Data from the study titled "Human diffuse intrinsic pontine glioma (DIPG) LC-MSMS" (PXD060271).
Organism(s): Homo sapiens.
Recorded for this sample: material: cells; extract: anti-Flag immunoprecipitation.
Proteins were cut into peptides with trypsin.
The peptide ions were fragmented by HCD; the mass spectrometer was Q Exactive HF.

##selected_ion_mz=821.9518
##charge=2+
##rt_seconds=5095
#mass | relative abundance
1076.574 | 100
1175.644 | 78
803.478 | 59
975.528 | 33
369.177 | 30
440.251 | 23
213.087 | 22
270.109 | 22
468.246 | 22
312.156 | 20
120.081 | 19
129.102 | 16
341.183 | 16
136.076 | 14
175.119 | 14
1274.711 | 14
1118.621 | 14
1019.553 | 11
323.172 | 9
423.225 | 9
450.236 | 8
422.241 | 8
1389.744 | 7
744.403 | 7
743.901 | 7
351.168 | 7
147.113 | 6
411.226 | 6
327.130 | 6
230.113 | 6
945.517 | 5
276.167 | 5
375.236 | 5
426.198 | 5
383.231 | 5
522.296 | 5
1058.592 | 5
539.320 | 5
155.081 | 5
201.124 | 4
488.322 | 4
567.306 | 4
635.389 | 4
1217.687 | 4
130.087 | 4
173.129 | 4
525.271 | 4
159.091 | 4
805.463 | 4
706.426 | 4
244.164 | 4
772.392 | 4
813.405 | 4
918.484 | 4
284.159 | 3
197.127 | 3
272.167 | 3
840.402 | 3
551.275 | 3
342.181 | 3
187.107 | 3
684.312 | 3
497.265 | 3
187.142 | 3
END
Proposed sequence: VGPDVVTD(+57.02)PAFLVTR (0.90)
PTMs: carbamidomethylation on D8 | Elemental formula: C74H119N19O23 | Calculated monoisotopic mass: 1641.8726 Da | Precursor error: +10.0 ppm | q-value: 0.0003 | Source protein: U3 small nucleolar ribonucleoprotein protein IMP3 (IMP3, Q9NV31) | Protein positions: 138-152 | Taxon: Homo sapiens | Measured neutral mass: 1641.889 Da
Matched peaks: 120.081 is Imm-F | 129.102 is a2 | 155.081 is int GP | 173.129 is int VT-CO | 175.119 is y1 | 201.124 is int VT | 213.087 is int PD | 270.109 is int D(+57.02)P | 276.167 is y2 | 312.156 is int PDV | 341.183 is a4 | 351.168 is b4-H2O | 369.177 is b4 | 375.236 is y3 | 411.226 is int PDVV | 440.251 is a5 | 450.236 is b5-H2O | 468.246 is b5 | 488.322 is y4 | 635.389 is y5 | 706.426 is y6 | 743.901 is y13++ | 744.403 is y13++ isotope | 803.478 is y7 | 975.528 is y8 | 1076.574 is y9 | 1175.644 is y10 | 1274.711 is y11 | 1389.744 is y12